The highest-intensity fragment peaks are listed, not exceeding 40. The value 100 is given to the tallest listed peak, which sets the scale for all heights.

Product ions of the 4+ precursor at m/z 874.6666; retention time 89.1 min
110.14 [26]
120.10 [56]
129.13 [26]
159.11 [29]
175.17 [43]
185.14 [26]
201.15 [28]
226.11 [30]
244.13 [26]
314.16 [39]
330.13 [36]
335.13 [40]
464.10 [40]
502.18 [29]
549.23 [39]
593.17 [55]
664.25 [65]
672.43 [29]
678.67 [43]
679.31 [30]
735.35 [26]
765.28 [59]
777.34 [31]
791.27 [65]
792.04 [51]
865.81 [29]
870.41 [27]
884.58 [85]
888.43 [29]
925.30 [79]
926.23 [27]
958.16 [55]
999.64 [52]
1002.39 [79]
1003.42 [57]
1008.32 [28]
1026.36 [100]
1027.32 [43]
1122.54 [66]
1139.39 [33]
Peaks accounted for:
* 110.14 = imm. H
* 120.10 = imm. F
* 159.11 = imm. W
* 175.17 = y1
* 335.13 = y2
* 464.10 = y3
* 549.23 = b5
* 593.17 = y4
* 664.25 = y5
* 679.31 = b12 2+
* 735.35 = b7
* 765.28 = y6
* 791.27 = b14 2+
* 870.41 = precursor-H2O 4+
* 884.58 = b15 2+
* 925.30 = y7
* 926.23 = y7 isotope
* 958.16 = b16 2+ or y15 2+
* 1008.32 = y8-H2O or b17 2+
* 1026.36 = y8
* 1027.32 = y8 isotope
* 1122.54 = b19 2+
* 1139.39 = y9
Peptide: VAQHIADEQHVQPQWFTLDLLTC[Carbamidomethyl]TAEEC[Carbamidomethyl]R - 99%
Modifications: carbamidomethylation on C23 and carbamidomethylation on C28; Elemental formula: C151H231N43O49S2; Error: +0.7 ppm; Intensity explained: 63%; Bonds covered: 15 of 28; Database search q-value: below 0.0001; Stretches of unproven order: V1-I5, A6-D7, E8-Q12, P13-Q14, F16-D19

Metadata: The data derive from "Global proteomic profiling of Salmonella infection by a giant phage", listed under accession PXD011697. The sample was taken from Salmonella phage SPN3US. Conditions of this sample: material: cells; medium: M9CA medium with glucose. The digest was prepared with trypsin. MS used: Orbitrap Fusion Lumos. Fragment tolerance: 0.5 m/z.